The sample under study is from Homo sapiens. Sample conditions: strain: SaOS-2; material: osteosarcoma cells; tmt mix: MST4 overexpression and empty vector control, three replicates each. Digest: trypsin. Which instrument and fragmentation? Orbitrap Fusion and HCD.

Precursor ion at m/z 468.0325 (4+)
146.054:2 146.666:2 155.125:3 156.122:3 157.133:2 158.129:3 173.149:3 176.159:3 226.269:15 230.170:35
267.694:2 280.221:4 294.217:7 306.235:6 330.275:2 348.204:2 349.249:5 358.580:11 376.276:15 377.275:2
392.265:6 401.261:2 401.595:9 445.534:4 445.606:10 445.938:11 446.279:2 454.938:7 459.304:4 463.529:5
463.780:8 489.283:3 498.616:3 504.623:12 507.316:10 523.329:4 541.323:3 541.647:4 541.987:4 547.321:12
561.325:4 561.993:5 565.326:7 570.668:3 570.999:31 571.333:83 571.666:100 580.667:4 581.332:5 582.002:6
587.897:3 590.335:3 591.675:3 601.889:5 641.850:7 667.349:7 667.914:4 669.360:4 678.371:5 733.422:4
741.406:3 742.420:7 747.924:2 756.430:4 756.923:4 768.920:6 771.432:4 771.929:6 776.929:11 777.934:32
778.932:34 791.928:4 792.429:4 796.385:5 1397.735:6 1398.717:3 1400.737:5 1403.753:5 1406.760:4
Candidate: [TMT6plex]-K[TMT6plex]K[TMT6plex]EEC[Carbamidomethyl]MK[TMT6plex] [fairly high]
Modified residues: a TMT 6/10/11-plex tag on the N-terminus, a TMT 6/10/11-plex tag on K1, a TMT 6/10/11-plex tag on K2, carbamidomethylation on C5 and a TMT 6/10/11-plex tag on K7; Formula: C70[13C]16H149N15[15N]4O21S2; Calculated mass: 1868.1035 Da; Error: -1.4 ppm; Share of listed intensity explained: 19%; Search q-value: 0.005; Taxon: Homo sapiens; Precursor neutral mass: 1868.101 Da
Ion assignments: 230.170 -> intact tag, 294.217 -> b1++, 358.580 -> b3+++, 376.276 -> y1, 401.595 -> b4+++, 454.938 -> b5+++, 463.529 -> parent-H2O++++, 463.780 -> parent-NH3++++, 498.616 -> b6+++, 507.316 -> y2, 601.889 -> b4++, 641.850 -> y6++, 667.349 -> y3, 796.385 -> y4